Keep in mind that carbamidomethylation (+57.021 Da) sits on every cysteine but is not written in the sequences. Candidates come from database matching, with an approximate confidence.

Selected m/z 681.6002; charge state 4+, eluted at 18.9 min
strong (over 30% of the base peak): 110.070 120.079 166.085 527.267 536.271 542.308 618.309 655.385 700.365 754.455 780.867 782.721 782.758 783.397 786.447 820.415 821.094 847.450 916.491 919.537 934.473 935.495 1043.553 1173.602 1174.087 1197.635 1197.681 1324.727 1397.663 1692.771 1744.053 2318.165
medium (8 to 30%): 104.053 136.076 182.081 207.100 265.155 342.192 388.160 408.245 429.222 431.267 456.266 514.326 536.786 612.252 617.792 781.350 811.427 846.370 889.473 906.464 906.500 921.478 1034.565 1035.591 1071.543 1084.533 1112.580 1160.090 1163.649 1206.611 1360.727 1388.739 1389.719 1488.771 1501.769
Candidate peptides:
- RAVGSGATFSHYYYMILSRGQIVF (prob. 98%)
Calculated mass: 2722.3690 Da
Error: +1.0 ppm
Share of listed intensity explained: 41%
Peaks accounted for:
mz,ion
104.053,Imm-M
110.070,Imm-H
120.079,Imm-F
136.076,Imm-Y
166.085,y1
265.155,y2
388.160,internal SHY
429.222,internal SRGQ
527.267,b11-H2O++
536.271,b11++
617.792,b12++
700.365,b8
780.867,b14++
782.721,b21+++
820.415,b22+++
847.450,b9
919.537,y8
934.473,b10
1071.543,b11
1163.649,y10
1397.663,b13

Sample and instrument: Derived from Homo sapiens. The peptides were analyzed without enzymatic digestion. Spectra from Q Exactive Plus.